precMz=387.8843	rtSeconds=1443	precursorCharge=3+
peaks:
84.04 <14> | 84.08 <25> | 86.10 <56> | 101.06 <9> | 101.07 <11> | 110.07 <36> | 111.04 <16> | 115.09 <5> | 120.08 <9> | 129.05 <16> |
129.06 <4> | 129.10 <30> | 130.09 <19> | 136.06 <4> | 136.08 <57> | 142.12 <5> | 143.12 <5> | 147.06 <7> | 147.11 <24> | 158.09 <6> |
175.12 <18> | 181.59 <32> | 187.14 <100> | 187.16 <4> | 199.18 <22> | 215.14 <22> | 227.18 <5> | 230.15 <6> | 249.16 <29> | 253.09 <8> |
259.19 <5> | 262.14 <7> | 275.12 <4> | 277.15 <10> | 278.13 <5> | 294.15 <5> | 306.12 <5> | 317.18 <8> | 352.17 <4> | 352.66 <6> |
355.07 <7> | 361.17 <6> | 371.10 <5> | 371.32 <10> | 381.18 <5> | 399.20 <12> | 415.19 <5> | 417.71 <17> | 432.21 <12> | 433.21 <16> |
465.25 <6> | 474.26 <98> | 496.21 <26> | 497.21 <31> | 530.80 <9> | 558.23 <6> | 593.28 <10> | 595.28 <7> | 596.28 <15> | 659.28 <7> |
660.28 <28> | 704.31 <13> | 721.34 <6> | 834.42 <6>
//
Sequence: TLLLQGHHDK
Confidence: 0.99
Mods: none
Molecular formula: C51H84N16O15
Error: +0.7 ppm
Intensity explained: 57%
From protein: WD repeat and FYVE domain-containing protein 1 (WDFY1, Q8IWB7)
Species: Homo sapiens
Order taken from the database: G6-H7
Peak labels: 84.04 [Imm-Q-NH3] | 84.08 [Imm-K-NH3] | 86.10 [Imm-L/I] | 101.07 [Imm-Q] | 110.07 [Imm-H] | 129.10 [y1-H2O] | 130.09 [y1-NH3] | 147.11 [y1] | 187.14 [a2] | 199.18 [int LL-CO] | 215.14 [b2] | 227.18 [int LL] | 253.09 [int HD] | 262.14 [y2] | 275.12 [int HH] | 352.17 [y6-H2O²⁺] | 352.66 [y6-NH3²⁺] | 361.17 [y6²⁺] | 381.18 [y3-H2O] | 399.20 [y3] | 417.71 [y7²⁺] | 465.25 [y8-H2O²⁺] | 474.26 [y8²⁺] | 530.80 [y9²⁺] | 593.28 [y5] | 704.31 [y6-NH3] | 721.34 [y6] | 834.42 [y7]

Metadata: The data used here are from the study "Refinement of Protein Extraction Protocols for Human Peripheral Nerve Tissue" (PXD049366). Sample organism: Homo sapiens. The sample: material: sural nerve tissue, fresh frozen; extract: RIPA buffer then 8 M urea, Bullet Blender; dose: 10000 µg tissue. Enzymatic digestion was performed using trypsin. Fragmentation: HCD; instrument: Orbitrap Eclipse.